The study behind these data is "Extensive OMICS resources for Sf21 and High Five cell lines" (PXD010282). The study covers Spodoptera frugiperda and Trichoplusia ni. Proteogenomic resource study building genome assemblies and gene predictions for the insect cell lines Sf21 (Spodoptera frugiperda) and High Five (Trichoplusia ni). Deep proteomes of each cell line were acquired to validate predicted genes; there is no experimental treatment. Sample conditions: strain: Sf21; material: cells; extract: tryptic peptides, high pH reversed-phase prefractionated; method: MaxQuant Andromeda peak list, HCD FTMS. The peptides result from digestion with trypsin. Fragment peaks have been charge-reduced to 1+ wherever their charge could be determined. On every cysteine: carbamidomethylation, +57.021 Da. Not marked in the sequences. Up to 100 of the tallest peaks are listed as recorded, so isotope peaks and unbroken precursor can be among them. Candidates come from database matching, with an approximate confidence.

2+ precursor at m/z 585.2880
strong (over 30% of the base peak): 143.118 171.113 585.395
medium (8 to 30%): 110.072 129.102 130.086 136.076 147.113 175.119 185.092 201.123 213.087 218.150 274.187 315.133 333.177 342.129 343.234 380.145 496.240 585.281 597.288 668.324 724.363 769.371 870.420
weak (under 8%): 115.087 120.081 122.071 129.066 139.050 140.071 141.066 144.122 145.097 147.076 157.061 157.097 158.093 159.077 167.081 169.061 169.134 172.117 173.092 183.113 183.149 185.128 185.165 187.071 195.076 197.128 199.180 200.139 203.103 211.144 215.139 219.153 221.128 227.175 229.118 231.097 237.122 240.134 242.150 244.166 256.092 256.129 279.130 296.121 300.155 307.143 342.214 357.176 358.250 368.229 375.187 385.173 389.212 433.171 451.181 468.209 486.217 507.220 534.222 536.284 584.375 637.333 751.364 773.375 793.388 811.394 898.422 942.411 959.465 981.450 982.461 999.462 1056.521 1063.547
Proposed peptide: GLETTATYDAK
How sure: near certain, 99%
Other contenders: -
Modifications: none
Theoretical neutral mass: 1168.5612 Da
Precursor mass error: +0.2 ppm
Intensity explained: 52%
Backbone bonds with an ion: 9 of 10
Fragment assignments: 147.11: y1 | 218.15: y2 | 333.18: y3 | 496.24: y4 | 597.29: y5 | 668.32: y6 | 769.37: y7 | 870.42: y8 | 999.46: y9 | 171.11: b2 | 300.16: b3 | 129.10: y1-H2O | 130.09: y1-NH3 | 200.14: y2-H2O | 201.12: y2-NH3 | 751.36: y7-H2O | 981.45: y9-H2O | 143.12: a2 | 145.10: internal TA-CO | 159.08: internal DA-CO | 173.09: internal TA | 185.09: internal TT-H2O | 187.07: internal DA | 203.10: internal TT | 213.09: internal ET-H2O | 231.10: internal ET | 375.19: internal TTAT | 380.15: internal TYD | 451.18: internal ATYD | 136.08: imm. Y | 144.12: a2 isotope | 172.12: b2 isotope | 219.15: y2 isotope | 982.46: y9-H2O isotope